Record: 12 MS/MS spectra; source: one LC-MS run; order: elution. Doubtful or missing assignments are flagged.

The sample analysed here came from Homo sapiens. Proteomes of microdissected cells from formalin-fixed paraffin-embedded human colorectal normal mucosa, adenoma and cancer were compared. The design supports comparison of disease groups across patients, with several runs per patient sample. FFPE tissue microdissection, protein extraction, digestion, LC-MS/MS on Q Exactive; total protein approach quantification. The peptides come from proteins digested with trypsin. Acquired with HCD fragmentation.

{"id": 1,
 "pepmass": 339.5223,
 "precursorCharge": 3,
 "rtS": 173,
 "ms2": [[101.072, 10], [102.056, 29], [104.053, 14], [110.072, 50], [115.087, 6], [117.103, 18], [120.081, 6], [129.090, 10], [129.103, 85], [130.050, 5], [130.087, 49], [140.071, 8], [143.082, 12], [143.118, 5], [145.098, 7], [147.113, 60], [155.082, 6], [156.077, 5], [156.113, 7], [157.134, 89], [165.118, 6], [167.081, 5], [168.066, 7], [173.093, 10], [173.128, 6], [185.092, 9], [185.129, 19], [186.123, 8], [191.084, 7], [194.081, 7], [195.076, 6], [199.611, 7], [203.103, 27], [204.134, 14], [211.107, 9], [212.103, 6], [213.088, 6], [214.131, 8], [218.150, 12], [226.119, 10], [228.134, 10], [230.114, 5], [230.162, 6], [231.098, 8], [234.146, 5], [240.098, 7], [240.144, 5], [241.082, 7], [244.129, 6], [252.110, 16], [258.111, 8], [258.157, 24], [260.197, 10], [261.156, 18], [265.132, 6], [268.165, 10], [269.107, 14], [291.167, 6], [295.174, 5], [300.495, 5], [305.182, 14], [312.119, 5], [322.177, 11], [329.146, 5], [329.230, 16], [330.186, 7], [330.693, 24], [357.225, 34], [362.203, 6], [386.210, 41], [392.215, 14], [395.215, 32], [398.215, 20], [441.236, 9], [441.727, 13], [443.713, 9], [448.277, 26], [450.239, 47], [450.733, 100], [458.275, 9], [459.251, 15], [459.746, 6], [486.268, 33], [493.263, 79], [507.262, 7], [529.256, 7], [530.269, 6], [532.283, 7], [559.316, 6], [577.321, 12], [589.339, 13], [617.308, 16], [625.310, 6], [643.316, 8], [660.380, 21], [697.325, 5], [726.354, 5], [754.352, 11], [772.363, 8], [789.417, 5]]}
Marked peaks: 450.733 = y9-NH3++; 129.103 = y1-H2O; 147.113 = y1; 130.087 = y1-NH3; 450.239 = y9-H2O++; 386.210 = y8-H2O++; 395.215 = y8++; 102.056 = E immonium; 330.693 = y7++; 660.380 = y7; 204.134 = y2; 589.339 = y6; 322.177 = y7-NH3++; 228.134 = b2; 173.093 = y4-NH3++; 101.072 = Q immonium; 211.107 = b2-NH3; 186.123 = y2-H2O; 291.167 = y3; 362.203 = y4; 329.146 = int QEA; 789.417 = y8; 295.174 = y6++
Possible peptides:
1) VQEAARASGK | 0.99

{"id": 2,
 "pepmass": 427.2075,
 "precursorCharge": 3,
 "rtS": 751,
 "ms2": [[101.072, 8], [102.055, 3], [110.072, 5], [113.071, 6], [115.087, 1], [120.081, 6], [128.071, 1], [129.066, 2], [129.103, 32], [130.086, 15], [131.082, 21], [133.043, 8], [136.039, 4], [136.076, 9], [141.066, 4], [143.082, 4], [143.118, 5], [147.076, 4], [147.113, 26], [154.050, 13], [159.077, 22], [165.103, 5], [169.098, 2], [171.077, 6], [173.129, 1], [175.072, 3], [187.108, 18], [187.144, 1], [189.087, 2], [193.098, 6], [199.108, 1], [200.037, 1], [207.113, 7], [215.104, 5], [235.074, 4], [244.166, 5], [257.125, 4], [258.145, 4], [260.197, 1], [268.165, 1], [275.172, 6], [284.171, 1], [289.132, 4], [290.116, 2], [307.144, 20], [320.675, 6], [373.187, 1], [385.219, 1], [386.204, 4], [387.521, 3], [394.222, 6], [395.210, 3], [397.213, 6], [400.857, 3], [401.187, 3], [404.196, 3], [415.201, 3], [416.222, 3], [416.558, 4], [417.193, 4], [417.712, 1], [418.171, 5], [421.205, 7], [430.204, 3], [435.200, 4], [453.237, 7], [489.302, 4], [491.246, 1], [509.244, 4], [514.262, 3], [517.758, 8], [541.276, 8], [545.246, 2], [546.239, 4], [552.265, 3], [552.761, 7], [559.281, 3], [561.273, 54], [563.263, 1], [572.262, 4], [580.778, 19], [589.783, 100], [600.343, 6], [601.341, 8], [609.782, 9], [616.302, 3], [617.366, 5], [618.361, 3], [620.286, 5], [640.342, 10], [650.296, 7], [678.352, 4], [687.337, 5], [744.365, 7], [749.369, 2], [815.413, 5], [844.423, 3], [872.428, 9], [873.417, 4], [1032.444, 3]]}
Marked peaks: 589.783 = y10++; 561.273 = y9++; 129.103 = y1-H2O; 147.113 = y1; 159.077 = b2; 131.082 = a2; 307.144 = y2; 580.778 = y10-H2O++; 187.108 = int VS; 130.086 = y1-NH3; 517.758 = y8++; 101.072 = Q immonium; 133.043 = C(cam) immonium; 453.237 = y7++; 421.205 = parent-H2O+++; 552.761 = y9-NH3++; 650.296 = y5; 418.171 = y3-NH3; 289.132 = y2-H2O; 546.239 = y4-NH3; 509.244 = y8-NH3++; 141.066 = b2-H2O; 417.193 = y3-H2O; 257.125 = b5-H2O++; 435.200 = y3; 552.265 = y9-H2O++; 102.055 = E immonium; 430.204 = int GSER; 290.116 = y2-NH3; 749.369 = y6; 169.098 = int VS-H2O; 563.263 = y4; 385.219 = int ERV
Possible peptides:
1) TGSERVSQQC(cam)K | 0.99

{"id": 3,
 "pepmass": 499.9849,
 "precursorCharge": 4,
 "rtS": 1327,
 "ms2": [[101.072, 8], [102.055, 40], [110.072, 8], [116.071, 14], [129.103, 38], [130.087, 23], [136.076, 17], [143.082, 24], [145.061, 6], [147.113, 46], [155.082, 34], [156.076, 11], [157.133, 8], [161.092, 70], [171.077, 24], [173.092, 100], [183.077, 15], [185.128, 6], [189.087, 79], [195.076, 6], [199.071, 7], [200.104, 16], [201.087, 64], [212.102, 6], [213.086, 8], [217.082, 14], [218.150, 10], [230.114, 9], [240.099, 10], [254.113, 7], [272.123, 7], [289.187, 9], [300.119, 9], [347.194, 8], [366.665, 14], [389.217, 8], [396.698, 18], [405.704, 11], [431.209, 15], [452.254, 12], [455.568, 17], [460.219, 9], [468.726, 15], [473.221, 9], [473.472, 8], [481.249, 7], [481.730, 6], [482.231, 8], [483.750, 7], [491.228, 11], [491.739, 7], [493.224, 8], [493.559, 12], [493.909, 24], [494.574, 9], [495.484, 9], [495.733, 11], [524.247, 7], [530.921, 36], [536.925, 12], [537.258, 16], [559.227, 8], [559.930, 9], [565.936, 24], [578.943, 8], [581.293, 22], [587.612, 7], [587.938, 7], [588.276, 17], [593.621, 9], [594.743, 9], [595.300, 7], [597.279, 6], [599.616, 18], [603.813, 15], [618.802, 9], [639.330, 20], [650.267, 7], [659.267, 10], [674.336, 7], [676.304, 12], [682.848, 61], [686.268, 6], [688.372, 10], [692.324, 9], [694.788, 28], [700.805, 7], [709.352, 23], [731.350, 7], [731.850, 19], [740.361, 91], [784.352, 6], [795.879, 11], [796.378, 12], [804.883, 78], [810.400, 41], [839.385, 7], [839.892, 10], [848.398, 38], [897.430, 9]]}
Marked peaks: 173.092 = a2; 740.361 = y14++; 189.087 = int TS; 804.883 = y15++; 161.092 = int TS-CO; 201.087 = b2; 682.848 = y13++; 147.113 = y1; 102.055 = E immonium; 848.398 = y16++; 129.103 = y1-H2O; 565.936 = y16+++; 493.909 = y14+++; 171.077 = int TS-H2O; 130.087 = y1-NH3; 639.330 = y12++; 731.850 = y14-NH3++; 599.616 = y17+++; 455.568 = y13+++; 537.258 = y15+++ isotope; 603.813 = y11++; 183.077 = b2-H2O; 217.082 = int SE; 796.378 = y15-H2O++ isotope; 536.925 = y15+++; 795.879 = y15-H2O++; 495.733 = parent-NH3++++; 839.892 = y16-NH3++; 495.484 = parent-H2O++++; 101.072 = Q immonium; 389.217 = y7++; 731.350 = y14-H2O++; 674.336 = y13-NH3++; 199.071 = int SE-H2O; 839.385 = y16-H2O++; 595.300 = y11-NH3++
Possible peptides:
1) AETSEDSASRGETTGRSQK | 0.99

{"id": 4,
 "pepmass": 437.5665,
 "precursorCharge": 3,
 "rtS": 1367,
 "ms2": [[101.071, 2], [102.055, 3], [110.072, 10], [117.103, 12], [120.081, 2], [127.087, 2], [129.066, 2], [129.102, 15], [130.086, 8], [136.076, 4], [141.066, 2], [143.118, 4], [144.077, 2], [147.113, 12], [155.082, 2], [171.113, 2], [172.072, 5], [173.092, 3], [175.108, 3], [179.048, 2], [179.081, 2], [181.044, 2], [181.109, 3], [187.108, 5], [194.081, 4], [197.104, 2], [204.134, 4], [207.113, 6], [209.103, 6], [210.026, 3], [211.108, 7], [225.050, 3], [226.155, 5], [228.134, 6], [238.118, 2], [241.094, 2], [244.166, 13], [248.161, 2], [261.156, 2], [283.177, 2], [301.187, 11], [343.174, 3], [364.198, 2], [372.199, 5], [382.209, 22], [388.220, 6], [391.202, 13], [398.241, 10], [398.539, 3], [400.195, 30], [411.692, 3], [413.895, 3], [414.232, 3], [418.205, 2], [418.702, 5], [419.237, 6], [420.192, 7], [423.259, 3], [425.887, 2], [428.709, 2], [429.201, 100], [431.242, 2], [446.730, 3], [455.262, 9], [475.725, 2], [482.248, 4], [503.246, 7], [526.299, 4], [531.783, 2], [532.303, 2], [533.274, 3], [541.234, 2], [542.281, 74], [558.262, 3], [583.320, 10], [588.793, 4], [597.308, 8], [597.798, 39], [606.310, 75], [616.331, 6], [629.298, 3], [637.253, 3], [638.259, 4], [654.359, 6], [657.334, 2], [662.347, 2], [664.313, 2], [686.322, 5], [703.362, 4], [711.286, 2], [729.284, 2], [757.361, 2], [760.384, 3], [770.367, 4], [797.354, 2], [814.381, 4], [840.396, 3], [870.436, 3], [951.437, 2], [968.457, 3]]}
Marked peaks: 606.310 = y13++; 542.281 = y12++; 597.798 = y13-NH3++; 129.102 = y1-H2O; 244.166 = y2; 147.113 = y1; 301.187 = y3; 583.320 = y7; 398.241 = y4; 455.262 = y5; 597.308 = y13-H2O++; 130.086 = y1-NH3; 211.108 = b2-NH3; 228.134 = b2; 654.359 = y8; 226.155 = y2-H2O; 526.299 = y6; 533.274 = y12-H2O++; 102.055 = E immonium; 870.436 = y10; 101.071 = Q immonium; 155.082 = int GP; 657.334 = b6; 283.177 = y3-H2O; 129.066 = int AG; 127.087 = int GP-CO
Possible peptides:
1) VQGRSEAGAGPGPK | 0.99

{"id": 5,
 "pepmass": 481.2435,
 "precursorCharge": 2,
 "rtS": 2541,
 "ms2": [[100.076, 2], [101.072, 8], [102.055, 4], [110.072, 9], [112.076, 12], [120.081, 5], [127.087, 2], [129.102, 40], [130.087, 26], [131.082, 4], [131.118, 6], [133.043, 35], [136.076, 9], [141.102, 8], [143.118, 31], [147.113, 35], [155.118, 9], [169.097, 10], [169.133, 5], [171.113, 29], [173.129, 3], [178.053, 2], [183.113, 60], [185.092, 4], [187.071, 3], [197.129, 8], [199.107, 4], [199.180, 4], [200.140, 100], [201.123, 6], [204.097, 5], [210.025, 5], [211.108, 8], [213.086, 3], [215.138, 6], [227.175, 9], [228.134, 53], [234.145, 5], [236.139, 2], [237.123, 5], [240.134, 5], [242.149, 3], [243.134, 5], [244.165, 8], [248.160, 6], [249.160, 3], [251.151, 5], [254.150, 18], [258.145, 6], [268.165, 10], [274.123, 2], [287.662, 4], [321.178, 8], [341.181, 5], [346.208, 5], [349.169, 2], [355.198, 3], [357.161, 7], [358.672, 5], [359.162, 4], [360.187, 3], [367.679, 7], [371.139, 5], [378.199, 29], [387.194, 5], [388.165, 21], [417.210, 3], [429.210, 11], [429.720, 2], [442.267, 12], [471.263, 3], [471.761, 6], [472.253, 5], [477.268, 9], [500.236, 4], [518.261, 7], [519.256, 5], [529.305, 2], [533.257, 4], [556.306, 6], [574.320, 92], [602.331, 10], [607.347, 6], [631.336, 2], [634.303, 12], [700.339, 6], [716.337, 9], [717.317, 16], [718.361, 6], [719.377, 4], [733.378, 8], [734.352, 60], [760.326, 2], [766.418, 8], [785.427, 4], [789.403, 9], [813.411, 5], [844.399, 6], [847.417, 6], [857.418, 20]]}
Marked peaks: 200.140 = a2; 574.320 = y6; 734.352 = y7; 228.134 = b2; 129.102 = y1-H2O; 133.043 = C(cam) immonium; 147.113 = y1; 378.199 = y4; 130.087 = y1-NH3; 388.165 = b3; 254.150 = int PVG; 717.317 = y7-NH3; 716.337 = y7-H2O; 477.268 = y5; 211.108 = b2-NH3; 197.129 = int PV; 321.178 = y3; 357.161 = int C(cam)PV; 367.679 = y7++; 556.306 = y6-H2O; 169.133 = int PV-CO; 341.181 = int PVGS; 371.139 = b3-NH3; 358.672 = y7-H2O++; 234.145 = y2; 287.662 = y6++; 359.162 = y7-NH3++; 360.187 = y4-H2O; 274.123 = int LC(cam)
Possible peptides:
1) NLC(cam)PVGSSK | 0.99

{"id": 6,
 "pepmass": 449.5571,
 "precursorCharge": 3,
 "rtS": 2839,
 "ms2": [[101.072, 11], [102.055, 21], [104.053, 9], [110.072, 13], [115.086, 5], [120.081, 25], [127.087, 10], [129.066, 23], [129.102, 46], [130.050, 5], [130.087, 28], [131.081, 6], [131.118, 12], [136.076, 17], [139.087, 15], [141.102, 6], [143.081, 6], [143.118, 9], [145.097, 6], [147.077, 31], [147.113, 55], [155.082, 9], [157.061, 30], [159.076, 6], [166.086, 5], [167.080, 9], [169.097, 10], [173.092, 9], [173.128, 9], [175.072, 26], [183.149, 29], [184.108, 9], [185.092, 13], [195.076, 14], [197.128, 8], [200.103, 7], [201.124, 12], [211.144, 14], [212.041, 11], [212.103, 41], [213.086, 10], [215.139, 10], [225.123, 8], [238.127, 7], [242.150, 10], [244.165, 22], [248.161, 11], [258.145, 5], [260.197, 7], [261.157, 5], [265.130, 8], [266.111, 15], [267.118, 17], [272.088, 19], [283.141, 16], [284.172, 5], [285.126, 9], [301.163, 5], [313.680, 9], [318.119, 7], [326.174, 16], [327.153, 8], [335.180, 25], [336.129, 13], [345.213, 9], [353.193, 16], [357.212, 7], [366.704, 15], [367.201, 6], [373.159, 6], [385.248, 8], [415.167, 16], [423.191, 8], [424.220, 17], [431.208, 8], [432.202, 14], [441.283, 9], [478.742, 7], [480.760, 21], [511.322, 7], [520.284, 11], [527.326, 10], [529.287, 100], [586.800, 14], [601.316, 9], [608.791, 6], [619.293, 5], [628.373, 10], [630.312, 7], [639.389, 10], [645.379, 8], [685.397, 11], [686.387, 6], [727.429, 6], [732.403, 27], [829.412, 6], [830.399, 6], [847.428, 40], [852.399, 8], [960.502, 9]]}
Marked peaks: 529.287 = y10++; 147.113 = y1; 129.102 = y1-H2O; 847.428 = y8; 147.077 = a2; 157.061 = b2-H2O; 130.087 = y1-NH3; 732.403 = y7; 175.072 = b2; 244.165 = y2; 480.760 = y9++; 272.088 = b3-H2O; 424.220 = y8++; 326.174 = int DPL; 353.193 = y10+++; 366.704 = y7++; 586.800 = y11++; 520.284 = y10-H2O++; 630.312 = y12++; 829.412 = y8-H2O; 830.399 = y8-NH3
Possible peptides:
1) SSDPLDSGTRSPK | 0.99

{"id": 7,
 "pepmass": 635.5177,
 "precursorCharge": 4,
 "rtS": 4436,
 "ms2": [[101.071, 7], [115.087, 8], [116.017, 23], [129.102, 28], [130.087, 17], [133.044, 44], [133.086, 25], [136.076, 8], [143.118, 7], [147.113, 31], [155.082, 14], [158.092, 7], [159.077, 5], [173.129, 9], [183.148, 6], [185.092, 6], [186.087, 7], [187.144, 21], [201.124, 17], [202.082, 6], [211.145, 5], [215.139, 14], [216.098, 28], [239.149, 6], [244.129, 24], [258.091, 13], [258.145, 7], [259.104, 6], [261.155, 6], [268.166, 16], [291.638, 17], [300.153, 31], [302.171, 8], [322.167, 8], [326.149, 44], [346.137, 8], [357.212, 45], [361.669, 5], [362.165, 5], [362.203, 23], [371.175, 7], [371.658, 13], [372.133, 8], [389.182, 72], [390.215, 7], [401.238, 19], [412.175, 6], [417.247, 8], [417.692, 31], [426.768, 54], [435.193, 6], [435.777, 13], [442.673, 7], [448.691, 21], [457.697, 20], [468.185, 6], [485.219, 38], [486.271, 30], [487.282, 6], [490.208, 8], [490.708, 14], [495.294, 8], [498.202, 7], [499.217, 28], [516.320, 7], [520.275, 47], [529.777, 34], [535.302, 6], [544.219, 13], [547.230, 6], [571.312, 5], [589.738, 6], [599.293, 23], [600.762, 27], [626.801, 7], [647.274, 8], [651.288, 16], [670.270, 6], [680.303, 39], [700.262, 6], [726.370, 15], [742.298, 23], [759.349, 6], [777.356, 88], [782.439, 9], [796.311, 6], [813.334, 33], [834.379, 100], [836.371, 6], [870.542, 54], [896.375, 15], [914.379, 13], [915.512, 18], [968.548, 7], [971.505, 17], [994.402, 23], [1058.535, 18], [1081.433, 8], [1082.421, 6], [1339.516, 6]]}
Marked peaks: 834.379 = y8; 777.356 = y7; 389.182 = y7++; 520.275 = y5; 133.044 = C(cam) immonium; 680.303 = y6; 485.219 = b4; 813.334 = b7; 417.692 = y8++; 147.113 = y1; 216.098 = int ASG; 129.102 = y1-H2O; 362.203 = y3; 742.298 = b6; 994.402 = y9; 130.087 = y1-NH3; 896.375 = b8-H2O; 914.379 = b8; 346.137 = int SGNS; 372.133 = int PC(cam)N; 1081.433 = y10; 258.145 = y2-NH3; 371.175 = b3; 101.071 = Q immonium; 259.104 = int SGN; 759.349 = y7-H2O; 468.185 = b4-NH3; 796.311 = b7-NH3; 183.148 = a2; 589.738 = y11-NH3++; 670.270 = y13++; 1339.516 = y13; 211.145 = b2
Possible peptides:
1) LPC(cam)NPC(cam)ATTNASGNSC(cam)GPC(cam)GTSQK | 0.98

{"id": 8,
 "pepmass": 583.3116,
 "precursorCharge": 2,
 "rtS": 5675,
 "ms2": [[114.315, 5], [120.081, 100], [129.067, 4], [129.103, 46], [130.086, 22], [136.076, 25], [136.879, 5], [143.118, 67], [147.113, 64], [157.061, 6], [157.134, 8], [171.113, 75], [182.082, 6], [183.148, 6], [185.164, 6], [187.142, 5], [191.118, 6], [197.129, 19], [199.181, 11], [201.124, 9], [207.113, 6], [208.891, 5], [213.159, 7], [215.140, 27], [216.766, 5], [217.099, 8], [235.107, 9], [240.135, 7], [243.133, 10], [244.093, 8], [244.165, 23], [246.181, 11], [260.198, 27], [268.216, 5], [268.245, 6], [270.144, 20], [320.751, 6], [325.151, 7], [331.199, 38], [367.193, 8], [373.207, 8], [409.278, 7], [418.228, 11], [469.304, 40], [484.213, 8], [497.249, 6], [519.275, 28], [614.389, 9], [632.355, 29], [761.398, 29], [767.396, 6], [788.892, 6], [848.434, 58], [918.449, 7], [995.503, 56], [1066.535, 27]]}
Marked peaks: 120.081 = F immonium; 171.113 = b2; 143.118 = a2; 147.113 = y1; 848.434 = y8; 995.503 = y9; 129.103 = y1-H2O; 331.199 = y3; 761.398 = y7; 632.355 = y6; 519.275 = y5; 215.140 = int IT; 1066.535 = y10; 130.086 = y1-NH3; 197.129 = int IT-H2O; 418.228 = y4; 243.133 = int EI; 235.107 = int FS; 207.113 = int FS-CO; 187.142 = int IT-CO
Possible peptides:
1) VAFSEITSPSK | 0.99

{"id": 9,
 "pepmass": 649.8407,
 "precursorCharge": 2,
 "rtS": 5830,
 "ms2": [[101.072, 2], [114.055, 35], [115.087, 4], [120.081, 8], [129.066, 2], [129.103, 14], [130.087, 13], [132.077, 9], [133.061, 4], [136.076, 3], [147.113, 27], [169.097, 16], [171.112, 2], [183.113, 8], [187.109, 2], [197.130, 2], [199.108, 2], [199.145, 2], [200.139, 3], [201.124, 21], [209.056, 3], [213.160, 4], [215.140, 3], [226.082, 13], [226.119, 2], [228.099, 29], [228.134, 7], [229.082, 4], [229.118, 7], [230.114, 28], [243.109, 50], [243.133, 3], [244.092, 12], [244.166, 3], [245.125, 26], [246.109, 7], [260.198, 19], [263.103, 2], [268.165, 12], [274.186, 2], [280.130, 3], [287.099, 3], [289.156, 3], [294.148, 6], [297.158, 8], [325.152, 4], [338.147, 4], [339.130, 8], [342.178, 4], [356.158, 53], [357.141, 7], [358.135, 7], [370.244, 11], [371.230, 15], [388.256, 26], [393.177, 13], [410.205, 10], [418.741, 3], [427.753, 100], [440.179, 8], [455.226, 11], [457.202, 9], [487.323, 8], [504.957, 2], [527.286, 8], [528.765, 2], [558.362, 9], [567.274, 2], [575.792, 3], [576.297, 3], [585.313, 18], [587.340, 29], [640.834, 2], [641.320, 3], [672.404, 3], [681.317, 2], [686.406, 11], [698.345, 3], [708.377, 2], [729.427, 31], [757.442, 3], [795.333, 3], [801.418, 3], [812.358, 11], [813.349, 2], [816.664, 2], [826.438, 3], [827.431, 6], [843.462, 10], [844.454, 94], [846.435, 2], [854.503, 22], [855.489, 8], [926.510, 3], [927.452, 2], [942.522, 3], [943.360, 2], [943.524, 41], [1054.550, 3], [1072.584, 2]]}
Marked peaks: 729.427 = y7; 147.113 = y1; 388.256 = y3; 260.198 = y2; 371.230 = y3-NH3; 129.103 = y1-H2O; 130.087 = y1-NH3; 812.358 = b8; 370.244 = y3-H2O; 843.462 = y8; 558.362 = y5; 527.286 = y10-NH3++; 487.323 = y4; 672.404 = y6; 826.438 = y8-NH3; 795.333 = b8-NH3; 640.834 = parent-H2O++; 101.072 = Q immonium
Possible peptides:
1) (carb)-ANQVNGNAVQLK | 0.80
2) (carb)-AQNVNGNAVQLK | 0.10

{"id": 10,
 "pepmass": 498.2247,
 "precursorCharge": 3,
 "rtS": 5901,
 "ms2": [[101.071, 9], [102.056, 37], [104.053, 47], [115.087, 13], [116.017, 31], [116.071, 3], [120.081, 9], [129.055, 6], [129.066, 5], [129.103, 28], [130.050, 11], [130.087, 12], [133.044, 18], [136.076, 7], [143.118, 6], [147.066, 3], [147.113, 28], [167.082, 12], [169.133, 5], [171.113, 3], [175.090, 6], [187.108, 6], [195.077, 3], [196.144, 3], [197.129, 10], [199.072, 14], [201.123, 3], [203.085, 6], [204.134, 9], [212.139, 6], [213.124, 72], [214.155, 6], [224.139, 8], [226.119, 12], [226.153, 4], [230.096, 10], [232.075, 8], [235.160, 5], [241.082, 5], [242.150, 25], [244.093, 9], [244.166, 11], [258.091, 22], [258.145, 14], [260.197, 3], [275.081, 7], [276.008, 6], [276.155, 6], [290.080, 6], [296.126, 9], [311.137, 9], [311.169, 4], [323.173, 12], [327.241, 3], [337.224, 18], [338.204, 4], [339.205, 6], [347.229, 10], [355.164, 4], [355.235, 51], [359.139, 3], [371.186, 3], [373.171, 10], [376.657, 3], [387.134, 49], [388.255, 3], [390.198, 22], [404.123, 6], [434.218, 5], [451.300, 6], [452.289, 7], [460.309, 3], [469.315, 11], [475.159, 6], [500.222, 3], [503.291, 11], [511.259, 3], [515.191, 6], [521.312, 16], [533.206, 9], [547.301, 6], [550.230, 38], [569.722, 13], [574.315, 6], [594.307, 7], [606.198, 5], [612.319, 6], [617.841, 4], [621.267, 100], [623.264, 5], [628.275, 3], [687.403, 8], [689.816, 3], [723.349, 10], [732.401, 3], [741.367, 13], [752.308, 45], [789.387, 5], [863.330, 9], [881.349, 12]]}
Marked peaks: 621.267 = y5; 355.235 = b3; 387.134 = int PC(cam)E; 104.053 = M immonium; 752.308 = y6; 550.230 = y4; 102.056 = E immonium; 129.103 = y1-H2O; 147.113 = y1; 242.150 = b2; 258.091 = int PC(cam); 390.198 = y3; 337.224 = b3-H2O; 133.044 = C(cam) immonium; 258.145 = y2-H2O; 741.367 = b6; 569.722 = y9++; 881.349 = y7; 130.087 = y1-NH3; 230.096 = int PC(cam)-CO; 723.349 = b6-H2O; 373.171 = y3-NH3; 533.206 = y4-NH3; 244.093 = int NE; 311.137 = y5++; 101.071 = a1; 224.139 = b2-H2O; 232.075 = int AC(cam); 594.307 = b5-H2O; 275.081 = int C(cam)N; 452.289 = b4; 276.155 = y2; 404.123 = int C(cam)NE; 290.080 = int C(cam)E; 214.155 = a2; 612.319 = b5; 475.159 = int AC(cam)NE; 203.085 = int MA; 175.090 = int MA-CO; 338.204 = b3-NH3; 376.657 = y6++; 327.241 = a3; 500.222 = int LPC(cam)E
Possible peptides:
1) QLLPC(cam)EMAC(cam)NEK | 0.99

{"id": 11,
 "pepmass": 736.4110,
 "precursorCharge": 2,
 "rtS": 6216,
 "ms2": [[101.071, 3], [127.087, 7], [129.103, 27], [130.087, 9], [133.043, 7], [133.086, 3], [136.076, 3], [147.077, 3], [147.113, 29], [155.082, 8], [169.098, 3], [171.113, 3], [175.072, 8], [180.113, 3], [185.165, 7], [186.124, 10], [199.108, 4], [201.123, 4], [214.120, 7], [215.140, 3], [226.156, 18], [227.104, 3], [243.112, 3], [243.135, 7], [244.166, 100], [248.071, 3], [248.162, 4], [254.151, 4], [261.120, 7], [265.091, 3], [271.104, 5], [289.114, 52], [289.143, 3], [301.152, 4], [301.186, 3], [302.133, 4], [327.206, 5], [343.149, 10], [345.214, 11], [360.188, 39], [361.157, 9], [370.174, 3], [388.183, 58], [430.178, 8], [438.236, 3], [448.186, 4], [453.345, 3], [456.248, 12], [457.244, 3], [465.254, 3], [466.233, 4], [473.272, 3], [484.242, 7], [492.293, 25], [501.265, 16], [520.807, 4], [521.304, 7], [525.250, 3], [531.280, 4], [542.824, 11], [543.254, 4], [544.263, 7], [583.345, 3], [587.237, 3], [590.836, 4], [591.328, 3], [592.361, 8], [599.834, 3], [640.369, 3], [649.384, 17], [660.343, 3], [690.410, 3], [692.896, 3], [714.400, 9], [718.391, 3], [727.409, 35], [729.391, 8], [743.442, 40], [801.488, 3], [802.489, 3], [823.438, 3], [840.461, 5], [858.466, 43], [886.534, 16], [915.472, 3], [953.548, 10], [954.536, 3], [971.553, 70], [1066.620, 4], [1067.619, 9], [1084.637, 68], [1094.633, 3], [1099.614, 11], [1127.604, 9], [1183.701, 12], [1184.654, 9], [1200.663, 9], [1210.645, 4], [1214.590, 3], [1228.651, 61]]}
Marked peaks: 244.166 = y2; 971.553 = y8; 1084.637 = y9; 1228.651 = b11; 388.183 = b4; 289.114 = b3; 858.466 = y7; 743.442 = y6; 360.188 = a4; 727.409 = parent-H2O++; 147.113 = y1; 129.103 = y1-H2O; 226.156 = y2-H2O; 649.384 = y11++; 501.265 = b5; 1183.701 = y10; 542.824 = y9++; 345.214 = y3; 1099.614 = a10; 953.548 = y8-H2O; 186.124 = int NV-CO; 1067.619 = y9-NH3; 1200.663 = a11; 1127.604 = b10; 130.087 = y1-NH3; 175.072 = b2; 592.361 = y10++; 484.242 = b5-NH3; 214.120 = int NV; 261.120 = a3; 327.206 = y3-H2O; 271.104 = b3-H2O; 840.461 = y7-H2O; 301.152 = int SNV; 1210.645 = b11-H2O; 199.108 = int TP; 1066.620 = y9-H2O; 215.140 = int LT; 171.113 = int TP-CO; 370.174 = b4-H2O; 640.369 = y11-H2O++; 954.536 = y8-NH3; 583.345 = y10-H2O++; 692.896 = y12++; 473.272 = a5; 147.077 = a2
Possible peptides:
1) SSNVLLDERLTPK | 0.99

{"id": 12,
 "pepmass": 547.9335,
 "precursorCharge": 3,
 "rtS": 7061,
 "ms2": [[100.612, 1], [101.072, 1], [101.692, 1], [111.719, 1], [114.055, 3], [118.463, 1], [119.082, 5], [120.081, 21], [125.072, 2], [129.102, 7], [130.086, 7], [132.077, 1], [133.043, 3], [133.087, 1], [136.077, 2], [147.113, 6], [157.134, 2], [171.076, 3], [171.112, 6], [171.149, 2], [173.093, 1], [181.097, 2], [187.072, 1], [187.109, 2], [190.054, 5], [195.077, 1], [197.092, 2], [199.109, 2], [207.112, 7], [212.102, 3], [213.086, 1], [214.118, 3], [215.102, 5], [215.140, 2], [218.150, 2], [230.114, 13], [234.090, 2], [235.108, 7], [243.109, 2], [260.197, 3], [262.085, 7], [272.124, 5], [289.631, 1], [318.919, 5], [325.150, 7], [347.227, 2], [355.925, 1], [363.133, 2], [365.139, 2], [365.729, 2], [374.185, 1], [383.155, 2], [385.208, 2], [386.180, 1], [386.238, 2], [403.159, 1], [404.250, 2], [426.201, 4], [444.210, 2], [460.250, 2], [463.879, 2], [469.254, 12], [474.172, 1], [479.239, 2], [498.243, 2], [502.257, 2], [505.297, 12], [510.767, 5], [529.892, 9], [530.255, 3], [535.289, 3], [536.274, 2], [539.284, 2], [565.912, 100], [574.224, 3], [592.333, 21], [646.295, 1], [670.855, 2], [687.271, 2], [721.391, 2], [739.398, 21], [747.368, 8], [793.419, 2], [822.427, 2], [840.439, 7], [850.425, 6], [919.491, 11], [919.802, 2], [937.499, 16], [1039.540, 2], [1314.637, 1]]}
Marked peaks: 592.333 = y6; 120.081 = F immonium; 739.398 = y7; 937.499 = y9; 505.297 = y5; 469.254 = y9++; 919.491 = y9-H2O; 129.102 = y1-H2O; 130.086 = y1-NH3; 840.439 = y8; 325.150 = b3-H2O; 147.113 = y1; 215.102 = b2; 510.767 = y10-H2O++; 426.201 = b4-H2O; 260.197 = y2; 114.055 = b1; 133.043 = C(cam) immonium; 444.210 = b4; 404.250 = y4; 721.391 = y7-H2O; 363.133 = int TC(cam)T; 197.092 = b2-H2O; 347.227 = y3; 386.238 = y4-H2O; 687.271 = b6-H2O; 460.250 = y9-H2O++; 187.109 = a2; 822.427 = y8-H2O; 101.072 = Q immonium
Possible peptides:
1) (ac)-ATQTC(cam)TPTFSTGSIK | 0.99